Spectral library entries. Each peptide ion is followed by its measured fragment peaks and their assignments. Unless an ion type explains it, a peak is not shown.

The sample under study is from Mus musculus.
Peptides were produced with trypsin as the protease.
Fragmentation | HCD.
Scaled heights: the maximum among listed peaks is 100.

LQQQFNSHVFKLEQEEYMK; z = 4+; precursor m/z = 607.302
101.07: 21% (imm(Q))
102.06: 14% (imm(E))
104.05: 15% (imm(M))
110.07: 41% (imm(H))
120.08: 58% (imm(F))
129.10: 100% (y1-H2O)
130.09: 38% (y1-NH3)
136.08: 43% (imm(Y))
147.11: 44% (y1)
214.15: 4% (a2)
225.12: 17% (b2-NH3)
242.15: 25% (b2)
278.15: 19% (y2)
324.17: 7% (internal SHV)
339.14: 4% (internal NSH)
369.14: 3% (internal EQE-H2O)
387.15: 4% (internal EQE)
404.15: 3% (internal EEY-H2O)
422.16: 3% (internal EEY)
438.21: 3% (internal NSHV)
441.22: 14% (y3)
570.26: 7% (y4)
672.83: 3% (y10²⁺)
699.30: 9% (y5)
810.34: 5% (y6-NH3)
827.36: 6% (y6)
834.41: 3% (y13²⁺)
938.39: 4% (y7-H2O)
956.40: 12% (y7)
964.96: 4% (y15²⁺)
1069.49: 13% (y8)
1197.58: 4% (y9)
1344.64: 7% (y10)
1443.71: 3% (y11)
Conf.: 99%

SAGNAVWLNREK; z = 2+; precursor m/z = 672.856
129.10: 38% (y1-H2O)
130.09: 13% (y1-NH3)
131.08: 35% (a2)
147.11: 22% (y1)
159.08: 31% (b2)
172.07: 10% (internal GN)
186.09: 7% (internal NA)
216.10: 8% (b3)
243.11: 24% (internal AGN)
313.11: 9% (b4-NH3)
330.14: 9% (b4)
401.18: 8% (b5)
423.23: 7% (y6²⁺)
432.25: 10% (y3)
659.38: 29% (y5)
845.46: 100% (y6)
944.53: 29% (y7)
1015.57: 27% (y8)
Conf.: 99%